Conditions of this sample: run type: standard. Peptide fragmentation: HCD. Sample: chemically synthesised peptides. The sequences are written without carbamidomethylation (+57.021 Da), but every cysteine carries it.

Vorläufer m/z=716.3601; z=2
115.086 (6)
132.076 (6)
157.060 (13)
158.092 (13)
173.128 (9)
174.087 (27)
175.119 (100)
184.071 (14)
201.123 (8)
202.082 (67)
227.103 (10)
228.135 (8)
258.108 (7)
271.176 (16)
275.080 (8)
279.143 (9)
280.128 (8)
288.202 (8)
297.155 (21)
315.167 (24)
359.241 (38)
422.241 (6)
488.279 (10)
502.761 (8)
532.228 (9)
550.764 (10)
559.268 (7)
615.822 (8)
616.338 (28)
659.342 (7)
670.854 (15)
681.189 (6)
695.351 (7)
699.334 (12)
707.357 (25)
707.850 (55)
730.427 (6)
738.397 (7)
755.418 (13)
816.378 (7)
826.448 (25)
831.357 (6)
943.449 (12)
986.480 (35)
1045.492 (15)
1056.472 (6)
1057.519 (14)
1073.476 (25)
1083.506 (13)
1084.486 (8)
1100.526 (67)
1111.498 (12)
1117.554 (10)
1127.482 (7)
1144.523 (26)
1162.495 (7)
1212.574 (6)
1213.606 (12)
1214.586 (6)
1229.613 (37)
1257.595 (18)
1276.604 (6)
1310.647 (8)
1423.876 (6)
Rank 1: NSINCARQEAIR
Confidence: firm
Mods: only the fixed ones
Theoretical neutral mass: 1430.7048 Da
Explained intensity: 76%
Precursor neutral mass: 1430.706 Da
Stretches of unproven order: N4-C5, A6-R7
Peak annotations:
y1	175.119
y2	288.202
y3	359.241
y4	488.279
y5	616.338
y7^2	422.241
y9	1117.554
y10^2	615.822
y11^2	659.342
b2	202.082
b3	315.167
b7	816.378
b9	1073.476
b10	1144.523
b11	1257.595
y1-NH3	158.092
y2-NH3	271.176
y6-NH3	755.418
y7-NH3	826.448
y8-NH3	986.480
y9-NH3	1100.526
y9-NH3^2	550.764
y10-NH3	1213.606
b2-H2O	184.071
b3-H2O	297.155
b10-NH3	1127.482
a2	174.087
a11	1229.613
precursor-H2O^2	707.357
precursor-NH3^2	707.850
int SI-CO	173.128
int SI	201.123
int IN	228.135
int QE	258.108
int NC	275.080